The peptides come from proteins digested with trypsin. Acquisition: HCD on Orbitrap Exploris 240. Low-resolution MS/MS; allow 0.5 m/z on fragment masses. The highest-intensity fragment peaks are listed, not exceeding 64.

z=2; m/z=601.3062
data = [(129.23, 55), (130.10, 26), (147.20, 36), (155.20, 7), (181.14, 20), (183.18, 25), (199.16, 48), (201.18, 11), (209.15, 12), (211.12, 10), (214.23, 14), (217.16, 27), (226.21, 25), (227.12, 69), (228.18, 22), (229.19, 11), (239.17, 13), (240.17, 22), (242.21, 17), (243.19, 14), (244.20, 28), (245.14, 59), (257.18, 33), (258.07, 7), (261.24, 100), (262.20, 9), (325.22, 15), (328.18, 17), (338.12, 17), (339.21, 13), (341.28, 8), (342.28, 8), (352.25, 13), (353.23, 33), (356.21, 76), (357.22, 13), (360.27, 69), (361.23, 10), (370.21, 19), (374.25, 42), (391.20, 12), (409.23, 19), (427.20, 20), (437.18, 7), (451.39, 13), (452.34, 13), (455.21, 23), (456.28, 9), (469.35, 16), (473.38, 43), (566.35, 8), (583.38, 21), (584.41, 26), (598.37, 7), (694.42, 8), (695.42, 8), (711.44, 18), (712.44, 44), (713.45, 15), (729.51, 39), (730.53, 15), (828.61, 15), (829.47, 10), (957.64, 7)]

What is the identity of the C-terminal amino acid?
Lysine [K].

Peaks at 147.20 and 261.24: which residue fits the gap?
Between the peaks lies a gap of 114.04, matching asparagine (N), for which the residue mass is 114.04.

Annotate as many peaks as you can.
m/z 147.20: y_1 +K
m/z 261.24: y_2 +N
m/z 360.27: y_3 +V
m/z 473.38: y_4 +I
m/z 729.51: y_6 +QQ
m/z 828.61: y_7 +V
m/z 957.64: y_8 +E
m/z 245.14: b_2 +ED
m/z 374.25: b_3 +E
m/z 129.23: y_1-H2O
m/z 244.20: y_2-NH3
m/z 227.12: b_2-H2O
m/z 356.21: b_3-H2O
m/z 455.21: b_4-H2O
m/z 217.16: a_2
m/z 712.44: y_6-NH3 or b_6-NH3
m/z 357.22: b_3-H2O 13C
m/z 361.23: y_3 13C
m/z 456.28: b_4-H2O 13C
m/z 730.53: y_6 13C
m/z 829.47: y_7 13C

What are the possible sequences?
1) EDEVQQIVNK, 0.99